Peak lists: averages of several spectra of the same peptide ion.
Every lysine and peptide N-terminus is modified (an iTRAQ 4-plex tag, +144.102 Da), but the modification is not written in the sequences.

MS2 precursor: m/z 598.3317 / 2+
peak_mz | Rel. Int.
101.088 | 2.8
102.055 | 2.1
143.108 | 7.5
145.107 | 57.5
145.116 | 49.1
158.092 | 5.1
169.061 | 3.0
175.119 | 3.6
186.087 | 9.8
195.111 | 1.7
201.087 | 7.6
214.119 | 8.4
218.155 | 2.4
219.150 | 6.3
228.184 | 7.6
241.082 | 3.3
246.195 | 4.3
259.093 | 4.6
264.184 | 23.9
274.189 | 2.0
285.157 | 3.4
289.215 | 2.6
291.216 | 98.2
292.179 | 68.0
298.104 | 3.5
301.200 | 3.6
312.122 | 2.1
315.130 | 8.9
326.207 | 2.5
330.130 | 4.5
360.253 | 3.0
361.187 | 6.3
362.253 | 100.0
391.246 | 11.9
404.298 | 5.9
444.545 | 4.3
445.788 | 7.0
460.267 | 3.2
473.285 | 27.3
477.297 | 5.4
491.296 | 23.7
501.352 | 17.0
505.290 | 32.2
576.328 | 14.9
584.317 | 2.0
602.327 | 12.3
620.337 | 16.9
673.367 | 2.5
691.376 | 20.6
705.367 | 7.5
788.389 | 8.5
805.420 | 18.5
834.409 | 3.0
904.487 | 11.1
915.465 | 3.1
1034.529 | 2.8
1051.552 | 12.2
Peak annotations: 102.055 E immonium; 145.107 whole tag; 158.092 int(NA-CO); 186.087 int(NA); 201.087 int(AE); 214.119 int(VN); 241.082 int(EE-H2O); 259.093 int(EE); 264.184 a(1); 274.189 y(1)-NH3; 285.157 int(VNA); 291.216 y(1); 292.179 b(1); 312.122 int(AEE-H2O); 315.130 int(NAE); 330.130 int(AEE); 362.253 y(2); 391.246 b(2); 473.285 y(3)-H2O; 477.297 a(3); 491.296 y(3); 505.290 b(3); 576.328 b(4); 602.327 y(4)-H2O; 620.337 y(4); 673.367 y(5)-H2O; 691.376 y(5); 705.367 b(5); 788.389 y(6)-NH3; 805.420 y(6); 834.409 b(6); 904.487 y(7)
Likeliest peptide: FVNAEEAK
Match probability: 99%
Could also be: n/a
Mods: only the fixed ones
Matched intensity: 79%
Bonds covered: 7 of 7
Protein match: Rhodanese-like domain-containing protein 9, chloroplastic (STR9, O48529)
Position in protein: 51-58
Order not shown by the fragments: none

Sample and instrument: The sample comes from Arabidopsis thaliana. Fragmentation = HCD.